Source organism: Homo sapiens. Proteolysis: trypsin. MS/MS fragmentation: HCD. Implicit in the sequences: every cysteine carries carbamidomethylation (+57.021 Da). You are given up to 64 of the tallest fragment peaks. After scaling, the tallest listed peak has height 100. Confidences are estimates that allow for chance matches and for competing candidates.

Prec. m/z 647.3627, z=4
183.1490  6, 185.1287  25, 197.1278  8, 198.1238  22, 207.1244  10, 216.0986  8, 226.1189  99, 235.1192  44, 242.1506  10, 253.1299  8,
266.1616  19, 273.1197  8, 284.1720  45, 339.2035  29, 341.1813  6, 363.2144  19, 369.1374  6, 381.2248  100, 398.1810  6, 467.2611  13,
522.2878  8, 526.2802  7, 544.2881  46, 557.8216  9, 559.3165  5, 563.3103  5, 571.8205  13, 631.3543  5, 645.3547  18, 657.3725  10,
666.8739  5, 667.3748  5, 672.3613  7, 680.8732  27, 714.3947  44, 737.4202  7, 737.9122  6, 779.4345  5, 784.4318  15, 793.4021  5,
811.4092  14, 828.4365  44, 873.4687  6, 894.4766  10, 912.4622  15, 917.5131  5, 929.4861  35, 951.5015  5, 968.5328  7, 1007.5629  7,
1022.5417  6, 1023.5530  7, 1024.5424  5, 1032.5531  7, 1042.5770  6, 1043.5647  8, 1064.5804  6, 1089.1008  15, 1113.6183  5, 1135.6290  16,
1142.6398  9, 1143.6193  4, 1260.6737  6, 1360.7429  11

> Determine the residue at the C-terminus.
Lysine, symbol K.

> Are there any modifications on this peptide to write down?
No, there is none to report.

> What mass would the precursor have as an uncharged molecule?
Subtract 1.00728 from the m/z and multiply the result by 4: 2585.422 Da.

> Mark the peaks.
m/z 185.1287: b2
m/z 198.1238: internal PQ-CO
m/z 207.1244: internal PH-CO
m/z 216.0986: internal TN
m/z 226.1189: internal PQ
m/z 235.1192: internal PH
m/z 242.1506: internal QL
m/z 266.1616: y2-H2O
m/z 273.1197: internal TNG
m/z 284.1720: y2
m/z 339.2035: internal IPQ
m/z 363.2144: y3-H2O
m/z 381.2248: y3
m/z 398.1810: internal YPH
m/z 467.2611: internal PQLQ
m/z 526.2802: y4-H2O
m/z 544.2881: y4
m/z 657.3725: y5
m/z 714.3947: y6
m/z 737.4202: b13 2+
m/z 811.4092: y7-NH3
m/z 828.4365: y7
m/z 912.4622: y8-NH3
m/z 929.4861: y8
m/z 968.5328: y17 2+
m/z 1023.5530: y18-H2O 2+
m/z 1032.5531: y18 2+
m/z 1042.5770: y9
m/z 1089.1008: y19 2+
m/z 1143.6193: b21-NH3 2+
m/z 1260.6737: y11

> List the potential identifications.
AIPQLQGYLRSVFALTNGIYPHK
Confidence: 99%

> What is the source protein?
Large ribosomal subunit protein eL6 (RPL6, Q02878), residues 263 to 285.

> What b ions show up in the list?
b2 and b13.